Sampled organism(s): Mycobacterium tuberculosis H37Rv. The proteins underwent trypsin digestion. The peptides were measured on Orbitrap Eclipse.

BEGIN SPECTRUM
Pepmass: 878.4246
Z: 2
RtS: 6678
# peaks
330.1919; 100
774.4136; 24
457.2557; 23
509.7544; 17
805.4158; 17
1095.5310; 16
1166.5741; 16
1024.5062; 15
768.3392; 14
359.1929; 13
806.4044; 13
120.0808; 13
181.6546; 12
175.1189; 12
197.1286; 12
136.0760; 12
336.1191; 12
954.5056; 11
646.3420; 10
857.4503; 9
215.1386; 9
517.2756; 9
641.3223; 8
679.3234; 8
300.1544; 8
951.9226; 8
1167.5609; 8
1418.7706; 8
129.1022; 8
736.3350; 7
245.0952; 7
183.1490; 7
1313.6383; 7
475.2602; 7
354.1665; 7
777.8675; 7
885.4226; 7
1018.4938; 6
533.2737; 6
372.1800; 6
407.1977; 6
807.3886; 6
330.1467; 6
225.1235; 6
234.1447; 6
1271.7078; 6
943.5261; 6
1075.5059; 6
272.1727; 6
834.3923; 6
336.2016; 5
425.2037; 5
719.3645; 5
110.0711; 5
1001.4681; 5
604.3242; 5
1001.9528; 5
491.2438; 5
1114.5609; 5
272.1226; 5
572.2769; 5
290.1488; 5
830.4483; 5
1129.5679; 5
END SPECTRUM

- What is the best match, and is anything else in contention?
  ELEAFAAFASDLDAASK, probability 99%

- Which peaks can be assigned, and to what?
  {"120.0808": "imm(F)", "129.1022": "y_1-H2O", "215.1386": "a_2", "225.1235": "b_2-H2O", "234.1447": "y_2", "290.1488": "internal AFA", "300.1544": "internal LDA", "354.1665": "b_3-H2O", "359.1929": "y_4-NH3", "372.1800": "b_3", "425.2037": "b_4-H2O", "491.2438": "y_5", "572.2769": "b_5-H2O", "604.3242": "y_6", "719.3645": "y_7", "806.4044": "y_8", "1024.5062": "y_10", "1095.5310": "y_11", "1166.5741": "y_12", "1313.6383": "y_13"}

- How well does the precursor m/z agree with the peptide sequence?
  Error in ppm: -0.9 (calculated m/z 878.4254).

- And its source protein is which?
  ATP synthase subunit alpha (atpA, P9WPU7), residues 402 to 418.

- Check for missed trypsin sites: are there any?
  No.

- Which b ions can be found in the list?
  b3.